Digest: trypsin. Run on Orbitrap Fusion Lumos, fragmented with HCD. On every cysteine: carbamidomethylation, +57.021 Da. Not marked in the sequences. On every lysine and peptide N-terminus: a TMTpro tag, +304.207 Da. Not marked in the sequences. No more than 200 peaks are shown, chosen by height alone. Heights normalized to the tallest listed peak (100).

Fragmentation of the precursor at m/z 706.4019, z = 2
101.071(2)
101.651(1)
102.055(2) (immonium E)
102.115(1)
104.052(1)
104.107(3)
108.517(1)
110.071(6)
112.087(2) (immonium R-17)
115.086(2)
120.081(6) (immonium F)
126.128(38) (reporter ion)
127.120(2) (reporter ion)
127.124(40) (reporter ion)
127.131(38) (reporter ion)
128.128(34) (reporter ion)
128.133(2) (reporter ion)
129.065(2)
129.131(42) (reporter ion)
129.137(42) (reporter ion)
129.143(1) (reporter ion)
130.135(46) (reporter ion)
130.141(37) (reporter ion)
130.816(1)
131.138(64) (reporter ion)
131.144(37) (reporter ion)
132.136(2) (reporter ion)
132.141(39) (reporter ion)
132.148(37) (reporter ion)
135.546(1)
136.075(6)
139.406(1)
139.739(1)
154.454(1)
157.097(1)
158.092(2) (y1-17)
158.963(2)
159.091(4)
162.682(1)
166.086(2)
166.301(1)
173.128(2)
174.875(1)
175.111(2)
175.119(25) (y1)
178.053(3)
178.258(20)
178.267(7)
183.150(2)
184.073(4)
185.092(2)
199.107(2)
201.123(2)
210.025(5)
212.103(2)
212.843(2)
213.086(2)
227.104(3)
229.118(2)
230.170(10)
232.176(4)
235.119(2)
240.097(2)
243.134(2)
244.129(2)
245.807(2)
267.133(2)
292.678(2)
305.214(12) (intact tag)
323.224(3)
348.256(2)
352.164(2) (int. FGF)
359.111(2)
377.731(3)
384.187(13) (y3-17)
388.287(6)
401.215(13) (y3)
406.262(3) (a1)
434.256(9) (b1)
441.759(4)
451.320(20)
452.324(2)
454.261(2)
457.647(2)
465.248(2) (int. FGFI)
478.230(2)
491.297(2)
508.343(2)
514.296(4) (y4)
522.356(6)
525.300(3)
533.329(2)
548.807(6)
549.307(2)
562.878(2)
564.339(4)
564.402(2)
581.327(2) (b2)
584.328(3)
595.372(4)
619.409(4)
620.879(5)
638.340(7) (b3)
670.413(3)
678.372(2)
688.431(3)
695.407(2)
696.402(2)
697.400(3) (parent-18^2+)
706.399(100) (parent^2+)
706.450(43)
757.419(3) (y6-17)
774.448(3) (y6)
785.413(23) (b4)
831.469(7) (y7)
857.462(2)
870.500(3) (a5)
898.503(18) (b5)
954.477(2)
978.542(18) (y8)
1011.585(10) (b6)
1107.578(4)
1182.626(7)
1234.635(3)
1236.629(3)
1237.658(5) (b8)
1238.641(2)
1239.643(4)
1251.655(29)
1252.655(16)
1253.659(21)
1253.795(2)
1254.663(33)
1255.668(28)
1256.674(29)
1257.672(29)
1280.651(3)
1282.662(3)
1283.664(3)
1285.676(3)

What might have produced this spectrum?
EFGFIIPER (0.99)